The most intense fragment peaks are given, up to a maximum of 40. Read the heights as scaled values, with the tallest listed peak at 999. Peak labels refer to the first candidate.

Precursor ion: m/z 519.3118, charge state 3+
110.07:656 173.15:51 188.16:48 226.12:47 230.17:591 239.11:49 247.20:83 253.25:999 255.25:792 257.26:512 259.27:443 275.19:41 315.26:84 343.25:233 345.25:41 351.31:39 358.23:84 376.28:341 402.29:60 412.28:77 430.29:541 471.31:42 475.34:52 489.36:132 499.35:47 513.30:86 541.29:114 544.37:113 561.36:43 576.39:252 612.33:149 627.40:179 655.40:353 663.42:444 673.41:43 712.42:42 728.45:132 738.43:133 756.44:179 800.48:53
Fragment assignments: 110.07 = immonium H, 230.17 = cleaved tag, 430.29 = b2+, 663.42 = y4+, 655.40 = b4+, 376.28 = y1+, 576.39 = y3+, 343.25 = b1+, 627.40 = a4+, 756.44 = b5+, 738.43 = b5-H2O+, 728.45 = a5+, 489.36 = y2+, 315.26 = a1+, 412.28 = b2-H2O+, 402.29 = a2+, 800.48 = y5+, 239.11 = internal-TH, 226.12 = internal-PQ, 499.35 = a3+
Best hit: (+229.16)-LSPQTHSSLK(+229.16)
Probability correct: 99%
Modifications: a TMT 6/10/11-plex tag on the N-terminus and a TMT 6/10/11-plex tag on K10; Elemental formula: C63[13C]8H120N16[15N]2O20; Precursor mass error: +0.0 ppm; Bonds covered: 8 of 9; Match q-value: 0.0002; Order not shown by the fragments: P3-Q4

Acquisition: Sample species: Lathyrus oleraceus subsp. oleraceus. Conditions of this sample: material: seed protein isolate. The proteins underwent trypsin digestion. Recorded on Q Exactive.